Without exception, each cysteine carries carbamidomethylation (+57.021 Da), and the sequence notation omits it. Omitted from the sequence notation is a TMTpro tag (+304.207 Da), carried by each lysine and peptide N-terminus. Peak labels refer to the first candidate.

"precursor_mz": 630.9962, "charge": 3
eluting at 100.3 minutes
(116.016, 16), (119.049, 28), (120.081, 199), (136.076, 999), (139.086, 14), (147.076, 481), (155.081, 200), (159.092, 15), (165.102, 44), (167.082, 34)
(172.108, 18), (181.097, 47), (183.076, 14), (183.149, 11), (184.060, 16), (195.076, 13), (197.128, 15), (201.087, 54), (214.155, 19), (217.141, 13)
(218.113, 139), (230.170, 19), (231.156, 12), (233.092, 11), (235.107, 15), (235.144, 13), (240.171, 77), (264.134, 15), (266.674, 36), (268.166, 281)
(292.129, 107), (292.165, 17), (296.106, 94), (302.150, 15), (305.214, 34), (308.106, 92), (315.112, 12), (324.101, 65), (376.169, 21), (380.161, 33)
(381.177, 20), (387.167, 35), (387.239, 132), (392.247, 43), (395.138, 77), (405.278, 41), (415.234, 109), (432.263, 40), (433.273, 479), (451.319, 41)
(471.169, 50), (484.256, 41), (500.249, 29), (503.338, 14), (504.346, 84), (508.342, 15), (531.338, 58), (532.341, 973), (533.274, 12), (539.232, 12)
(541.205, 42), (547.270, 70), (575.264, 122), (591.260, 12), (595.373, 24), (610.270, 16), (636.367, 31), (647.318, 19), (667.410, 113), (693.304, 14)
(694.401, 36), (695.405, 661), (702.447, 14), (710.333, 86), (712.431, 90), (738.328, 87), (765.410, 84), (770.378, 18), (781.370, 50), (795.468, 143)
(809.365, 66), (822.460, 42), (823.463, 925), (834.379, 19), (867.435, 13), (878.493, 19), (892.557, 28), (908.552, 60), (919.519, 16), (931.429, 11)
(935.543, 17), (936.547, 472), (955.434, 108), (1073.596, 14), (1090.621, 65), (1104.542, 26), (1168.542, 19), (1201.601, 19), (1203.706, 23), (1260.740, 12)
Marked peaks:
147.076 y1
218.113 y2
381.177 y3
541.205 y4
955.434 y8
433.273 b1
532.341 b2
695.405 b3
823.463 b4
936.547 b5
1090.621 b7
1203.706 b8
201.087 y2-NH3
919.519 b5-NH3
1073.596 b7-NH3
405.278 a1
504.346 a2
667.410 a3
795.468 a4
908.552 a5
155.081 PG internal
235.107 YA internal
264.134 YQ-CO internal
268.166 LPG internal
292.129 YQ internal
296.106 CY-CO internal
308.106 FC internal
324.101 CY internal
395.138 CYA internal
415.234 PGLF internal
471.169 FCY internal
575.264 PGLFC internal
738.328 PGLFCY internal
120.081 F immonium
136.076 Y immonium
305.214 intact tag
Putative peptide: QVYQLPGLFCYAQ [99%]
Theoretical neutral mass: 1889.9670 Da; Mass error: -0.1 ppm; Share of listed intensity explained: 80%; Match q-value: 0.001; Neutral mass: 1889.967 Da

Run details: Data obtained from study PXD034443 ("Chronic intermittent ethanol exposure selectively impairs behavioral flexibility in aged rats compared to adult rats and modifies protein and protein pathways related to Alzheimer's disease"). The sample was taken from Rattus norvegicus. Digestion of the proteins employed trypsin. The peptides were measured on Q Exactive HF.